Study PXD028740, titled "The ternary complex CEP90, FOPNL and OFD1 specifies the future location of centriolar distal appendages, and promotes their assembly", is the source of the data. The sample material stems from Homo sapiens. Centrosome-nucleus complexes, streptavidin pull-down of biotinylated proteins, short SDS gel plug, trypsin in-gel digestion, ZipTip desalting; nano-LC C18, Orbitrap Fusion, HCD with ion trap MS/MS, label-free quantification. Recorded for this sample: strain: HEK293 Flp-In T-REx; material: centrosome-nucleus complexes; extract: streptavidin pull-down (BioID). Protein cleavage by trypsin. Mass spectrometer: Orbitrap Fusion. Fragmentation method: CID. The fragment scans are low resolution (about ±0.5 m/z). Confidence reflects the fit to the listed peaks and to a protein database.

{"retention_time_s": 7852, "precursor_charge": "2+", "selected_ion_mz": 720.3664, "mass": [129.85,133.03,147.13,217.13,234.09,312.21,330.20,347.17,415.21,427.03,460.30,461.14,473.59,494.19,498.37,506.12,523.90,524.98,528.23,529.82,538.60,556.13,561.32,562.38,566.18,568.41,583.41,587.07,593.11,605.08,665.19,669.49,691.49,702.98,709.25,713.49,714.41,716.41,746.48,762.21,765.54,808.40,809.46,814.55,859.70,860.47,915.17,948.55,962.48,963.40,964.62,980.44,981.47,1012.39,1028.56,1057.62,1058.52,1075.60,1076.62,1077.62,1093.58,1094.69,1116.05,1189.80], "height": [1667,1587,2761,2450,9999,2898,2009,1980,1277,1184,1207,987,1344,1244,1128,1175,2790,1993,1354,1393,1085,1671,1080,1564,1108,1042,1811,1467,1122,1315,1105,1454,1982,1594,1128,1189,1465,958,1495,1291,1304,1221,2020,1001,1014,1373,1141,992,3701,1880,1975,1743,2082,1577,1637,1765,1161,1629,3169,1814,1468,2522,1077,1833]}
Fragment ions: 147.13 y1 +K; 234.09 y2 +S; 347.17 y3 +I; 460.30 y4 +I; 716.41 y6 +KQ; 948.55 y8 +MT; 1076.62 y9 +Q; 217.13 b2 +DT; 980.44 b8; 1093.58 b9 +I; 330.20 y3-NH3; 962.48 b8-H2O; 1075.60 b9-H2O; 1077.62 y9 13C
Possible sequences:
* DTM[+15.9949]QMTKQIISK	likely
* DTMQM[+15.9949]TKQIISK	unlikely
Source protein: LINE-1 type transposase domain-containing protein 1 (L1TD1, Q5T7N2)
Taxon: Homo sapiens
Measured neutral mass: 1438.718 Da